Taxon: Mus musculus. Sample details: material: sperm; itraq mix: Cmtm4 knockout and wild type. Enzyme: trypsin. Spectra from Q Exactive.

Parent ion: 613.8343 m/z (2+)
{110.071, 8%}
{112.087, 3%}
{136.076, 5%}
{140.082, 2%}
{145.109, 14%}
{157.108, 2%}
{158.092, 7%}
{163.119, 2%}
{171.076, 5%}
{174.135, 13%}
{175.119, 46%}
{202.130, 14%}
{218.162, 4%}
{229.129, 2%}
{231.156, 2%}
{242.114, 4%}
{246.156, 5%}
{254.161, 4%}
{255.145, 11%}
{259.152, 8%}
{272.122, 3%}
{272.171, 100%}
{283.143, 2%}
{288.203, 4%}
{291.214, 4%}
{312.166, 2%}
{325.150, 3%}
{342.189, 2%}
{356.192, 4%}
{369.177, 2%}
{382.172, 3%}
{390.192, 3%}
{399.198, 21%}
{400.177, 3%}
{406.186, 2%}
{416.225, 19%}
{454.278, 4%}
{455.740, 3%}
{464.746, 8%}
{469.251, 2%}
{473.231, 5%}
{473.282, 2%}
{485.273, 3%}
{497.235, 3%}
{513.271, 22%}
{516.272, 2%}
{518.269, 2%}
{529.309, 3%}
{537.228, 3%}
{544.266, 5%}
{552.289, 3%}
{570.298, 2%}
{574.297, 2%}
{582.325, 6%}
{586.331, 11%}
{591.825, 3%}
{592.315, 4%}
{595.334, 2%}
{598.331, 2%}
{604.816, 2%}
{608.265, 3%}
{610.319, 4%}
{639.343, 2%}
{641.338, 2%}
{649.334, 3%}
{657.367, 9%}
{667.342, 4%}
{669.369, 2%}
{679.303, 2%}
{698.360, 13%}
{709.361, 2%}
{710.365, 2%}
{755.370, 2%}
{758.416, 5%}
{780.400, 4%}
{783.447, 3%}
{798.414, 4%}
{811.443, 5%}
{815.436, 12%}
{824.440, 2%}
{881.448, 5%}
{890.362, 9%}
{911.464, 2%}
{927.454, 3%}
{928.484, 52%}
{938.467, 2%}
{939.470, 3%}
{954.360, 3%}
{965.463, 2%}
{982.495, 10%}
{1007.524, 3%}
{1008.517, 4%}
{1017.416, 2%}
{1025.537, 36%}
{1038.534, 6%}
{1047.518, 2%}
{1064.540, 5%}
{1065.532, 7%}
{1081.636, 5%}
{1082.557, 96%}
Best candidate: [+144.1021]-GPP[+15.9949]GTAGIP[+15.9949]GAR
Confidence in the match: more likely than not, 75%
Observed mass: 1225.654 Da
What each peak is: 175.119 (y(1)), 246.156 (y(2)), 416.225 (y(4)), 529.309 (y(5)), 586.331 (y(6)), 657.367 (y(7)), 758.416 (y(8)), 815.436 (y(9)), 928.484 (y(10)), 464.746 (y(10) 2+), 1025.537 (y(11)), 513.271 (y(11) 2+), 202.130 (b(1)), 469.251 (b(4)), 570.298 (b(5)), 641.338 (b(6)), 698.360 (b(7)), 811.443 (b(8)), 157.108 (y(1)-H2O), 158.092 (y(1)-NH3), 229.129 (y(2)-NH3), 399.198 (y(4)-NH3), 798.414 (y(9)-NH3), 911.464 (y(10)-NH3), 455.740 (y(10)-H2O 2+), 1007.524 (y(11)-H2O), 1008.517 (y(11)-NH3), 552.289 (b(5)-H2O), 174.135 (a(1)), 783.447 (a(8)), 171.076 (internal P[+15.9949]G), 242.114 (internal P[+15.9949]GA), 272.122 (internal P[+15.9949]GT), 369.177 (internal PP[+15.9949]GT), 497.235 (internal PP[+15.9949]GTAG), 112.087 (Imm-R-NH3), 145.109 (intact tag)